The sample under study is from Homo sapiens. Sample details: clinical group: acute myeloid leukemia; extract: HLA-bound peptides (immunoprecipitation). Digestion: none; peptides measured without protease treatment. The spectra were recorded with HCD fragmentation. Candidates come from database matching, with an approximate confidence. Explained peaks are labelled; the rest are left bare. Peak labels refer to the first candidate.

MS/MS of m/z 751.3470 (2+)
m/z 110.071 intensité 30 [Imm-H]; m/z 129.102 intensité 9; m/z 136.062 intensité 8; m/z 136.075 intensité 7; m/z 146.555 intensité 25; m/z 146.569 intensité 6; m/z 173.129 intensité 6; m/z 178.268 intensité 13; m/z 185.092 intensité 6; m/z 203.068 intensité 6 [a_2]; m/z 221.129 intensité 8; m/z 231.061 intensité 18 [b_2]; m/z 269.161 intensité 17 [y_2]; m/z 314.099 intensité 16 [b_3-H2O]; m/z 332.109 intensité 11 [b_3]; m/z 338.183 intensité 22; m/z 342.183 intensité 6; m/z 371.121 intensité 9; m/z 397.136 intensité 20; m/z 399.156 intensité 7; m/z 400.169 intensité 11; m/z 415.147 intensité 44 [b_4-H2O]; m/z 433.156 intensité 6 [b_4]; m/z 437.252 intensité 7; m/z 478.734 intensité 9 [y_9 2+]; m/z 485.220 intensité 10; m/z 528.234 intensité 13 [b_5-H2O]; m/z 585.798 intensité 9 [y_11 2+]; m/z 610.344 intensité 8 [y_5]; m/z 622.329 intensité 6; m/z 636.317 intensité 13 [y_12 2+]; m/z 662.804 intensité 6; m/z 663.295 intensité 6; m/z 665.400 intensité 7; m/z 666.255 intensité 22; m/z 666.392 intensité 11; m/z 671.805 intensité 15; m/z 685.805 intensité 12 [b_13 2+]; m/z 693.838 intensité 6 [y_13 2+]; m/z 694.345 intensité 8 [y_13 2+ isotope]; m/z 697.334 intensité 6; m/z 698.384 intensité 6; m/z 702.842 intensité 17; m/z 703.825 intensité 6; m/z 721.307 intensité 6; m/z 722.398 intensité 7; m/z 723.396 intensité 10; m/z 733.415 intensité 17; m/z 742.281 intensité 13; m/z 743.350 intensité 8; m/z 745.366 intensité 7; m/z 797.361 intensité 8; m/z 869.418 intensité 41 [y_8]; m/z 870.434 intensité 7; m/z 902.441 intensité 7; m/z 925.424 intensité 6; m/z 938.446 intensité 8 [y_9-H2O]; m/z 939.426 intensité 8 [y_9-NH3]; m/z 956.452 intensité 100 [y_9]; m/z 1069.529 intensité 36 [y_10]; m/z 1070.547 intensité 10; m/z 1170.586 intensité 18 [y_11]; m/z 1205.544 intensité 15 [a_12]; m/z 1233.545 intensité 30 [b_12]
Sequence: DDTTLSGSDRNAHL [0.99]
Modified residues: none; Molecular formula: C59H96N20O26; Calculated monoisotopic mass: 1500.6805 Da; Mass error: -0.7 ppm; Bond coverage: 9 of 13; Taxon: Homo sapiens; Order not fixed by the main ion series: G7-D9, R10-A12